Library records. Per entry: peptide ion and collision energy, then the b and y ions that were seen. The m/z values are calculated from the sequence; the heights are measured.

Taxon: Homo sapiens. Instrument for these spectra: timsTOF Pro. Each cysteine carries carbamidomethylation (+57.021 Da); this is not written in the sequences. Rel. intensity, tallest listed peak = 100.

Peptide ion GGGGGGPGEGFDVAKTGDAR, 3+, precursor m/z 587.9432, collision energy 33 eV
246.156/24% [y2]  418.204/52% [y4]  466.743/84% [y9++]  497.210/69% [b8]
519.252/18% [y5]  540.278/55% [y10++]  568.788/100% [y11++]  633.310/98% [y12++]
647.347/50% [y6]  710.347/88% [y14++]  718.384/46% [y7]  795.879/40% [y17++]
817.453/62% [y8]  932.480/43% [y9]  1136.569/34% [y11]  1265.612/23% [y12]

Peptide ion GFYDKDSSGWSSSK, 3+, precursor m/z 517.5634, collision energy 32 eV
408.209/84% [y4]  534.751/88% [y10++]  592.265/100% [y11++]  594.288/67% [y5]
651.310/56% [y6]  673.797/56% [y12++]  738.342/40% [y7]  825.374/30% [y8]
900.373/41% [b8]  940.401/52% [y9]  957.395/10% [b9]  1068.496/28% [y10]
1183.523/45% [y11]

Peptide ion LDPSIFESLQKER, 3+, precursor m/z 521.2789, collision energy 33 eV
380.719/68% [y6++]  432.257/25% [y3]  445.241/40% [y7++]  518.775/58% [y8++]
560.315/53% [y4]  575.317/58% [y9++]  618.833/100% [y10++]  673.399/46% [y5]
760.431/56% [y6]  889.474/37% [y7]  1036.542/26% [y8]  1149.626/36% [y9]

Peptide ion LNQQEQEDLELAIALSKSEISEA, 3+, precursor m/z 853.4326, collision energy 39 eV
306.130/43% [y3]  419.214/6% [y4]  484.251/100% [b4]  613.294/47% [b5]
635.288/37% [y6]  741.353/36% [b6]  763.383/88% [y7]  850.415/33% [y8]
870.395/24% [b7]  963.499/50% [y9]  985.422/66% [b8]  1034.536/18% [y10]
1070.542/56% [b19++]  1098.506/49% [b9]  1147.620/47% [y11]  1227.549/50% [b10]
1340.633/23% [b11]  1411.670/24% [b12]

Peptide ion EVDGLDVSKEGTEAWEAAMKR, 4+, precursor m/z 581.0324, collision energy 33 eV
303.214/41% [y2]  344.145/40% [b3]  481.747/71% [y8++]  505.292/70% [y4]
576.329/100% [y5]  705.371/41% [y6]  797.388/98% [y14++]  891.451/72% [y7]
962.488/69% [y8]  1091.530/60% [y9]  1192.578/37% [y10]  1249.599/21% [y11]

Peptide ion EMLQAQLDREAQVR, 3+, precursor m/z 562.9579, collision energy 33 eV
374.174/25% [b3]  379.717/52% [y6++]  473.283/100% [y4]  493.773/41% [y8++]
557.802/74% [y9++]  593.320/42% [y10++]  602.326/31% [y5]  657.350/57% [y11++]
713.892/42% [y12++]  758.427/46% [y6]  779.412/53% [y13++]

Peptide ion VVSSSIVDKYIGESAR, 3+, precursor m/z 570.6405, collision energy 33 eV
519.252/26% [y5]  632.336/53% [y6]  669.357/40% [y12++]  756.389/52% [y14++]
795.400/26% [y7]  805.923/100% [y15++]  923.495/32% [y8]  1038.521/42% [y9]
1137.590/22% [y10]

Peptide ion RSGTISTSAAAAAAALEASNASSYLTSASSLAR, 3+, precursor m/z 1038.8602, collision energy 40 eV
402.210/46% [b4]  533.304/51% [y5]  573.299/58% [b13++]  608.818/100% [b14++]
644.336/42% [b15++]  765.400/37% [b17++]  792.421/46% [y8]  861.442/42% [b9]
936.974/48% [b21++]  980.490/36% [b22++]  1024.006/40% [b23++]  1068.568/15% [y10]
1162.080/60% [b25++]  1216.628/41% [b14]  1242.632/25% [y12]  1300.644/38% [y28++]
1427.713/33% [y14]

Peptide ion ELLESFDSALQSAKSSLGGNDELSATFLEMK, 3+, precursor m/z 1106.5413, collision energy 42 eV
839.433/50% [y7]  992.457/100% [b9]  1039.549/96% [y9]  1107.041/74% [y21++]
1242.618/7% [y24++]  1300.131/52% [y25++]  1391.669/69% [b13]  1454.683/18% [y13]

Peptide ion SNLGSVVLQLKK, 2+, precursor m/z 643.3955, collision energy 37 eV
315.166/44% [b3]  388.292/38% [y3]  459.220/23% [b5]  516.350/100% [y4]
629.434/38% [y5]  657.357/10% [b7]  728.503/36% [y6]  827.571/50% [y7]
914.603/23% [y8]  971.625/40% [y9]  1084.709/35% [y10]

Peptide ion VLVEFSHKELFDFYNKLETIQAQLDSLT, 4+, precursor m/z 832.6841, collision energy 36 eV
588.339/40% [b5]  591.830/79% [b10++]  665.364/63% [b11++]  722.877/97% [b12++]
747.388/86% [y7]  796.411/54% [b13++]  812.430/95% [b7]  877.943/85% [b14++]
942.491/24% [y16++]  1073.539/76% [y18++]  1120.075/53% [b18++]  1170.599/100% [b19++]
1218.621/51% [y11]  1227.141/55% [b20++]  1291.171/62% [b21++]  1326.689/10% [b22++]

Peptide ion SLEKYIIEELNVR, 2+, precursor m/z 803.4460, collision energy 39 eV
388.230/100% [y3]  458.261/29% [b4]  621.324/93% [b5]  630.357/77% [y5]
734.408/95% [b6]  759.400/56% [y6]  872.484/70% [y7]  985.568/71% [y8]
1148.631/71% [y9]

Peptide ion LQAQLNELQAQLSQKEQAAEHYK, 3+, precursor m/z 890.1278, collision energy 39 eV
310.176/76% [y2]  554.330/8% [b5]  659.823/60% [y11++]  668.373/40% [b6]
718.352/48% [y6]  797.415/62% [b7]  815.913/100% [y14++]  879.942/82% [y15++]
1001.005/56% [y17++]  1058.027/64% [y18++]  1114.569/75% [y19++]  1178.598/68% [y20++]
1214.117/69% [y21++]  1431.723/28% [y12]

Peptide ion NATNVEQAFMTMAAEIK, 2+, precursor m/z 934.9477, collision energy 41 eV
260.197/48% [y2]  287.135/61% [b3]  389.239/38% [y3]  401.178/68% [b4]
460.277/42% [y4]  500.246/44% [b5]  531.314/100% [y5]  629.289/79% [b6]
662.354/37% [y6]  757.348/34% [b7]  763.402/36% [y7]  828.385/42% [b8]
894.442/49% [y8]  975.453/38% [b9]  1041.511/40% [y9]  1106.494/13% [b10]
1112.548/15% [y10]  1207.541/35% [b11]  1240.606/21% [y11]  1369.649/5% [y12]